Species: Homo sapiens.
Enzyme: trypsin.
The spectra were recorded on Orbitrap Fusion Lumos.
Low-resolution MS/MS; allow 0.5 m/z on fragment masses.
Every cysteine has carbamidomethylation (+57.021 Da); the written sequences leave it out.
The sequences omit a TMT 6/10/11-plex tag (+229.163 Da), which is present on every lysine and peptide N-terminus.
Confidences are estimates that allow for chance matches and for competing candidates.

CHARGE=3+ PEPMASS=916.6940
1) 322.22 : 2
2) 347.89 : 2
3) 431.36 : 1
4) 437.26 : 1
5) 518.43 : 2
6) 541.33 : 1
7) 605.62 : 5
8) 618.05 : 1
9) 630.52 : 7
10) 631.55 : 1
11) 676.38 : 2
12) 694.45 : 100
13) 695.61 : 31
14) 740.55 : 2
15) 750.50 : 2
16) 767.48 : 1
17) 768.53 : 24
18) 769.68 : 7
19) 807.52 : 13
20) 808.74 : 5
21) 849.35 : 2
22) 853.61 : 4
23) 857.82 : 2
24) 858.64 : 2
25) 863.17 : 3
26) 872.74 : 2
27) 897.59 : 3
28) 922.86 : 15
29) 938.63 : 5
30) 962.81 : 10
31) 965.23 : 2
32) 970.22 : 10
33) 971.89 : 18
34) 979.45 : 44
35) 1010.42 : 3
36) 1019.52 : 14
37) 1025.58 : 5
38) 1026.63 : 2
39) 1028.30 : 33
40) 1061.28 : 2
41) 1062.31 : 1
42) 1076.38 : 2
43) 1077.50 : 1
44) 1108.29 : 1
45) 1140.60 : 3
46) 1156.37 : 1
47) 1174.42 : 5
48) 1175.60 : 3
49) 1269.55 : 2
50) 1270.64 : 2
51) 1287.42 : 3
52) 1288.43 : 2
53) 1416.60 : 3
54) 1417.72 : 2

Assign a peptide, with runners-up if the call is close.
- SNSSYLGSDEM(ox)GS(ph)GDELPCDM(ox)R (0.99)

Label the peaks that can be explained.
y5 694.45
b17^2 1028.30
y5 M+1 695.61
b5 768.53
b16-H3PO4^2 922.86
y6 807.52
b16-H2O^2 962.81
b5 M+1 769.68
b4 605.62
b8 1025.58
b7 938.63
b9 1140.60
b14^2 849.35
b5-H2O 750.50
b8 M+1 1026.63
b3 518.43
b2 431.36

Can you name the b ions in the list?
b2, b3, b4, b5, b7, b8, b9, b14 and b17.

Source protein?
Phosphatidylinositol 3,4,5-trisphosphate-dependent Rac exchanger 1 protein (PREX1, Q8TCU6), residues 1188 to 1209.